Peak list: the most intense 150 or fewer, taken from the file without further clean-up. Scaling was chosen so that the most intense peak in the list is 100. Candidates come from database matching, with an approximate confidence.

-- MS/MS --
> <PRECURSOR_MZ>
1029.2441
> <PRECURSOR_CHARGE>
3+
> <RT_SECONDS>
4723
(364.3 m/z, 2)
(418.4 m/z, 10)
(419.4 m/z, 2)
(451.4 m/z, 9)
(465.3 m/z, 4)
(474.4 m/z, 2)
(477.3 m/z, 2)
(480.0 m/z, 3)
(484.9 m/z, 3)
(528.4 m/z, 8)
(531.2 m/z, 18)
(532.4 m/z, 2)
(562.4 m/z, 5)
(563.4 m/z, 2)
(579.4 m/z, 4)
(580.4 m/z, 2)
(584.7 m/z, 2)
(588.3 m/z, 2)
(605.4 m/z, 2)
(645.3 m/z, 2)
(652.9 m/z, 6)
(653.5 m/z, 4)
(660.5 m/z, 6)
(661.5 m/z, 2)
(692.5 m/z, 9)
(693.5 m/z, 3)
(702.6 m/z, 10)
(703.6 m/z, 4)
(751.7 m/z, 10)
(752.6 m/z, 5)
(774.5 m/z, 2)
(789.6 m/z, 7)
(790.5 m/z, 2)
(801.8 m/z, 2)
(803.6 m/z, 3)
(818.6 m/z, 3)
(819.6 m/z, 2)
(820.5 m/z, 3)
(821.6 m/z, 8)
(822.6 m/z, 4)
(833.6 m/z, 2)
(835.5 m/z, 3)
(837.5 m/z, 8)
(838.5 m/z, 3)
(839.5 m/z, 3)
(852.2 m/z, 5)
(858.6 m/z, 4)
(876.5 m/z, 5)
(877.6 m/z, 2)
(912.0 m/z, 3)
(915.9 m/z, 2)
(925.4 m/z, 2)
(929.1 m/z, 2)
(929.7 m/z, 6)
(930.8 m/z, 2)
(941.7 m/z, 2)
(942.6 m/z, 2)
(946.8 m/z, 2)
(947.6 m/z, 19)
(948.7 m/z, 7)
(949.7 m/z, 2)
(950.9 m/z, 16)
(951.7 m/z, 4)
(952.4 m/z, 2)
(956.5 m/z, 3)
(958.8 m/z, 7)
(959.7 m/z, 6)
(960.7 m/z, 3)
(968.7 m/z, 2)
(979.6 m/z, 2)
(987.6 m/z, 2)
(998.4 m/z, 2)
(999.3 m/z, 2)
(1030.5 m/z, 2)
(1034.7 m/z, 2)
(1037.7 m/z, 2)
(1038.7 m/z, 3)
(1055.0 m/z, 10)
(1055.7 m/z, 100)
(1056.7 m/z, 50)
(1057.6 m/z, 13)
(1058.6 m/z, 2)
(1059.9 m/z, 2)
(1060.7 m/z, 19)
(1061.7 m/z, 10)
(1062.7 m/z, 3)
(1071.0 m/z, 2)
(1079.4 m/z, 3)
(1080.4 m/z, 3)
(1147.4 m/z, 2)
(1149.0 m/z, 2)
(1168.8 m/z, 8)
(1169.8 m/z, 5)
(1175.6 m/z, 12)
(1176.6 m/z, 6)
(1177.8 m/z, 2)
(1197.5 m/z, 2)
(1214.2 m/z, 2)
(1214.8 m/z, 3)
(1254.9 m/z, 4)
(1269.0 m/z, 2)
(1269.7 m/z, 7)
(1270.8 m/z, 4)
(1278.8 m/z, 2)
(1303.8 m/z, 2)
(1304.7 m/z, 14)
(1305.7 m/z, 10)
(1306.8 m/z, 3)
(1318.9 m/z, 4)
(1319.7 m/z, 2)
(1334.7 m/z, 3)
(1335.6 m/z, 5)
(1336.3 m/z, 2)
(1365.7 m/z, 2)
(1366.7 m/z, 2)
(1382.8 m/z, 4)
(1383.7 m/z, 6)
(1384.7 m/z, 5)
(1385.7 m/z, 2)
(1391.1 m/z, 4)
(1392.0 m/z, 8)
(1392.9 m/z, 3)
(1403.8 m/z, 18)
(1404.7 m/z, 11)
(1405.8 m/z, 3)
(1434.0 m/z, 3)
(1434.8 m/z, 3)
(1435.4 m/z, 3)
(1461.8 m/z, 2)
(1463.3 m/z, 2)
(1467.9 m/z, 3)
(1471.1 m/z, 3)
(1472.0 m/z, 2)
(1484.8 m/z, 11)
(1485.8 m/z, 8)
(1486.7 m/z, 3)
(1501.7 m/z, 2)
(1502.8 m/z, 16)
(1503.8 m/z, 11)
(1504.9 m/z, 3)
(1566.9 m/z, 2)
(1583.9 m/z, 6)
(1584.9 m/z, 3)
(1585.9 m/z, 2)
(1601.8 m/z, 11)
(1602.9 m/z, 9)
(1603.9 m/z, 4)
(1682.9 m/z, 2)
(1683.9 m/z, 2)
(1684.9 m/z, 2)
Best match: (itraq8)-LIEESAIDEVVVTNTIPHEIQK(itraq8)
Conf.: very high
Modifications: an iTRAQ 8-plex tag on the N-terminus and an iTRAQ 8-plex tag on K22
Elemental formula: C123[13C]14H229N33[15N]2O44
Bond coverage: 19 of 21
Source protein: Phosphoribosyl pyrophosphate synthase-associated protein 2 (Prpsap2, O08618)
Protein positions: 309-330
Residues whose order the peaks leave open: I2-E3, P17-H18
Peaks accounted for: 418.4 = b1 | 419.4 = b1 iso1 | 451.4 = y1 | 528.4 = y6^2 | 531.2 = b2 or b7^2 | 579.4 = y2 | 660.5 = b3 | 661.5 = b3 iso1 | 692.5 = y3 | 693.5 = y3 iso1 | 702.6 = b10^2 | 789.6 = b4 | 790.5 = b4 iso1 | 821.6 = y4 | 822.6 = y4 iso1 | 876.5 = b5 | 877.6 = b5 iso1 | 947.6 = b6 | 948.7 = b6 iso1 | 1055.7 = y6 | 1056.7 = y6 iso1 | 1060.7 = b7 | 1061.7 = b7 iso1 | 1168.8 = y7 | 1169.8 = y7 iso1 | 1175.6 = b8 | 1176.6 = b8 iso1 | 1269.7 = y8 | 1270.8 = y8 iso1 | 1304.7 = b9 | 1305.7 = b9 iso1 | 1334.7 = y21^2 | 1383.7 = y9 | 1384.7 = y9 iso1 | 1403.8 = b10 | 1404.7 = b10 iso1 | 1484.8 = y10 | 1485.8 = y10 iso1 | 1502.8 = b11 | 1503.8 = b11 iso1 | 1601.8 = b12 | 1602.9 = b12 iso1 | 1682.9 = y12 | 1683.9 = y12 iso1

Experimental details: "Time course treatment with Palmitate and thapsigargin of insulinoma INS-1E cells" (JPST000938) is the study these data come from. The material is from Rattus rattus. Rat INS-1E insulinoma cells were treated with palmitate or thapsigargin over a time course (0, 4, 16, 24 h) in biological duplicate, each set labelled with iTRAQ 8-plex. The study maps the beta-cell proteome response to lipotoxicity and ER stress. Recorded for this sample: material: INS-1E insulinoma cells; strain: INS-1E. The proteins underwent trypsin digestion. Spectra from LTQ Orbitrap Velos, fragmentation method CID. Expect fragment mass errors of up to 0.5 m/z.